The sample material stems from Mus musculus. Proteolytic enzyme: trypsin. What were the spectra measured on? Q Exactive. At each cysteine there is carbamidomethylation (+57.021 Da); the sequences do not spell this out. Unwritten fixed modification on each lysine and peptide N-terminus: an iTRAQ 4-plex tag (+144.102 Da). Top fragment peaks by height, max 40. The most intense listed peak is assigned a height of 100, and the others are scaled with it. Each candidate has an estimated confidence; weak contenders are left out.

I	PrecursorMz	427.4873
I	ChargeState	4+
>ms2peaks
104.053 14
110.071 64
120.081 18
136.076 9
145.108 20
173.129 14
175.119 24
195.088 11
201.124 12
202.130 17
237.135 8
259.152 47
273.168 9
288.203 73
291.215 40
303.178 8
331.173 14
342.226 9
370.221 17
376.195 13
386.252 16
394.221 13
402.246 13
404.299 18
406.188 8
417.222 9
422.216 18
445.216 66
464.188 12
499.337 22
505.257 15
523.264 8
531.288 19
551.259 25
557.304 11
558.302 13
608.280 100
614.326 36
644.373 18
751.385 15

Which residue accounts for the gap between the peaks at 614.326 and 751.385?
A gap of 137.059 fits histidine (H), residue mass 137.059.

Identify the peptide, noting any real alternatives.
* GENLSLVVHGPGDIR (prob. 0.99)

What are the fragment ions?
  110.071 imm(H)
  145.108 cleaved tag
  173.129 internal LS-CO
  175.119 y1
  195.088 internal HG
  201.124 internal LS
  202.130 b1
  237.135 internal VH
  288.203 y2
  303.178 a2
  331.173 b2
  376.195 y7++
  417.222 a3
  445.216 b3
  557.304 y5
  558.302 b4
  614.326 y6
  751.385 y7

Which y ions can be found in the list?
y1, y2, y5, y6 and y7.

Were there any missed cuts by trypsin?
None were missed.